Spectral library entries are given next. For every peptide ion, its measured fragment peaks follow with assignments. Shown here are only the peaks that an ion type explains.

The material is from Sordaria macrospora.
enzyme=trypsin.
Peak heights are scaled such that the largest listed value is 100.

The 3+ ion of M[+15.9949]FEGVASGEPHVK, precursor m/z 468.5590
-----
  ion at 102.056, 21 [immonium E]
  ion at 110.071, 10 [immonium H]
  ion at 120.081, 13 [immonium F]
  ion at 129.102, 24 [y1-H2O]
  ion at 130.086, 11 [y1-NH3]
  ion at 141.066, 6 [int(AS-H2O)]
  ion at 145.061, 7 [int(SG)]
  ion at 147.113, 17 [y1]
  ion at 159.076, 9 [int(AS)]
  ion at 187.071, 13 [int(EG)]
  ion at 207.124, 4 [int(PH-CO)]
  ion at 231.112, 7 [b2-CH4SO]
  ion at 235.119, 41 [int(PH)]
  ion at 237.134, 4 [int(HV)]
  ion at 240.649, 11 [y4++]
  ion at 246.181, 12 [y2]
  ion at 267.116, 26 [a2]
  ion at 277.118, 7 [int(FE)]
  ion at 286.139, 4 [int(EGV)]
  ion at 295.110, 22 [b2]
  ion at 315.163, 4 [int(GVAS)]
  ion at 334.186, 13 [int(PHV)]
  ion at 360.154, 4 [b3-CH4SO]
  ion at 377.199, 9 [y7++]
  ion at 383.241, 12 [y3]
  ion at 417.177, 10 [b4-CH4SO]
  ion at 421.180, 3 [int(GEPH)]
  ion at 424.152, 13 [b3]
  ion at 462.281, 4 [y4-H2O]
  ion at 480.293, 100 [y4]
  ion at 481.172, 21 [b4]
  ion at 516.245, 17 [b5-CH4SO]
  ion at 552.249, 16 [a5]
  ion at 580.243, 19 [b5]
  ion at 587.279, 15 [b6-CH4SO]
  ion at 591.318, 4 [y5-H2O]
  ion at 609.335, 4 [y5]
  ion at 666.356, 50 [y6]
  ion at 753.389, 65 [y7]
  ion at 806.409, 6 [y8-H2O]
  ion at 824.426, 26 [y8]
-----
Confidence: 99%

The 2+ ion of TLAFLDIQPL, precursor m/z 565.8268
-----
  ion at 84.045, 4 [immonium Q-NH3]
  ion at 86.097, 12 [immonium L/I]
  ion at 101.071, 8 [immonium Q]
  ion at 120.081, 4 [immonium F]
  ion at 132.102, 4 [y1]
  ion at 187.143, 23 [a2]
  ion at 191.117, 3 [int(AF-CO)]
  ion at 201.125, 2 [int(LD-CO)]
  ion at 215.139, 15 [b2]
  ion at 219.113, 5 [int(AF)]
  ion at 229.118, 4 [int(LD)]
  ion at 229.154, 100 [y2]
  ion at 242.149, 2 [int(IQ)]
  ion at 261.159, 1 [int(FL)]
  ion at 268.167, 1 [b3-H2O]
  ion at 286.175, 13 [b3]
  ion at 332.196, 4 [int(LAF)]
  ion at 339.202, 3 [y3-H2O]
  ion at 340.187, 2 [y3-NH3]
  ion at 342.200, 2 [int(LDI)]
  ion at 357.177, 2 [int(DIQ)]
  ion at 376.185, 9 [int(FLD)]
  ion at 405.248, 4 [a4]
  ion at 415.232, 3 [b4-H2O]
  ion at 433.244, 5 [b4]
  ion at 447.223, 12 [int(AFLD)]
  ion at 518.335, 1 [a5]
  ion at 528.314, 1 [b5-H2O]
  ion at 546.323, 1 [b5]
  ion at 643.343, 6 [b6-H2O]
  ion at 661.354, 10 [b6]
-----
Confidence: 99%

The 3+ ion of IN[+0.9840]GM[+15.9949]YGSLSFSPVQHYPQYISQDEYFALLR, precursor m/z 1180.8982
-----
  ion at 301.130, 3 [int(HY)]
  ion at 320.091, 8 [int(N[+0.9840]GM[+15.9949])]
  ion at 325.188, 3 [int(PVQ)]
  ion at 369.177, 3 [b4-CH4SO]
  ion at 389.181, 3 [int(YPQ)]
  ion at 401.285, 2 [y3]
  ion at 433.176, 2 [b4]
  ion at 472.325, 2 [y4]
  ion at 483.153, 4 [int(N[+0.9840]GM[+15.9949]Y)]
  ion at 625.310, 6 [int(PVQHY)]
  ion at 722.284, 5 [b7-H2O]
  ion at 740.292, 3 [b7]
  ion at 782.456, 4 [y6]
  ion at 911.497, 13 [y7]
  ion at 1026.542, 5 [y8]
  ion at 1154.589, 6 [y9]
  ion at 1156.498, 3 [b11-H2O]
  ion at 1174.496, 3 [b11]
  ion at 1184.080, 4 [y19++]
  ion at 1184.591, 7 [y19++ 13C]
  ion at 1241.614, 34 [y10]
  ion at 1354.706, 16 [y11]
  ion at 1370.615, 2 [b13]
  ion at 1498.689, 3 [b14]
  ion at 1517.764, 15 [y12]
  ion at 1635.735, 6 [b15]
  ion at 1645.795, 4 [y13]
  ion at 1725.828, 2 [y14-NH3]
  ion at 1742.879, 100 [y14]
  ion at 1905.923, 12 [y15]
  ion at 2454.205, 10 [y20]
  ion at 2688.306, 18 [y22]
  ion at 2945.402, 16 [y25]
-----
Confidence: 85%